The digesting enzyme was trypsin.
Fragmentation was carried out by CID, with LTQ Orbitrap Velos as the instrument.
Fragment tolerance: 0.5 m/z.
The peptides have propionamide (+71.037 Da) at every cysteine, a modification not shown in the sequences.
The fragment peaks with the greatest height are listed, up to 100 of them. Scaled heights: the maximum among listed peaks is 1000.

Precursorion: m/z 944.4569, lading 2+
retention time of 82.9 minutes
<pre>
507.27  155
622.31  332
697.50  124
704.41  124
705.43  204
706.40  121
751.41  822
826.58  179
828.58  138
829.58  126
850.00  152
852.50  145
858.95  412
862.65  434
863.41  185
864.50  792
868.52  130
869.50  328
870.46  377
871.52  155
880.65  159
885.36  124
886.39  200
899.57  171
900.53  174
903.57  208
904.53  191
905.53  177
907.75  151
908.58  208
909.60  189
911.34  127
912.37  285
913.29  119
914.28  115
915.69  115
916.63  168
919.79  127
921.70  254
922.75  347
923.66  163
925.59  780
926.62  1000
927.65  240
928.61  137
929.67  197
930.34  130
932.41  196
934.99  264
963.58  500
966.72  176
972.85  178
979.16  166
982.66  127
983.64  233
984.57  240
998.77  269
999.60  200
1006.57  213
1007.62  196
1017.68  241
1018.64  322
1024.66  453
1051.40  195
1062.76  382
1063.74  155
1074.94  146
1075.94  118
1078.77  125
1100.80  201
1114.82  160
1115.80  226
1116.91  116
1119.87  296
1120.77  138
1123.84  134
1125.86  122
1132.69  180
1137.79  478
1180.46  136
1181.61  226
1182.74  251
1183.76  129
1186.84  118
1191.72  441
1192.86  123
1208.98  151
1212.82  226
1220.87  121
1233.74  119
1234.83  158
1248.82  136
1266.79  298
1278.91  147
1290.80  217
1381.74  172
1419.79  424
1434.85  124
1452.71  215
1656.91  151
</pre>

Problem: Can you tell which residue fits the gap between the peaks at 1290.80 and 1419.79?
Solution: The peaks are 128.99 apart, matching glutamate (E) with residue mass 129.04.

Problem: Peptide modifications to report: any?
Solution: Yes: oxidation on M16.

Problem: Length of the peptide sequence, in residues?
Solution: Length: 18 residues.

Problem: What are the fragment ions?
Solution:
507.27	y5
622.31	y6
751.41	y7
864.50	y8
963.58	y9
1062.76	y10
1191.72	y11
1290.80	y12
1419.79	y13
858.95	y16++
697.50	b7
826.58	b8
925.59	b9
1024.66	b10
1137.79	b11
1266.79	b12
1381.74	b13
1656.91	b16
908.58	b9-NH3
1006.57	b10-H2O
1248.82	b12-H2O
1063.74	y10 iso1
1192.86	y11 iso1

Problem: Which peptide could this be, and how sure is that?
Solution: GNPTVEVEVVLEDGAM(ox)GR
Chance of being right: 0.99

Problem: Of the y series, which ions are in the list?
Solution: y5, y6, y7, y8, y9, y10, y11, y12, y13 and y16.

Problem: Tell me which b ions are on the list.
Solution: b7, b8, b9, b10, b11, b12, b13 and b16.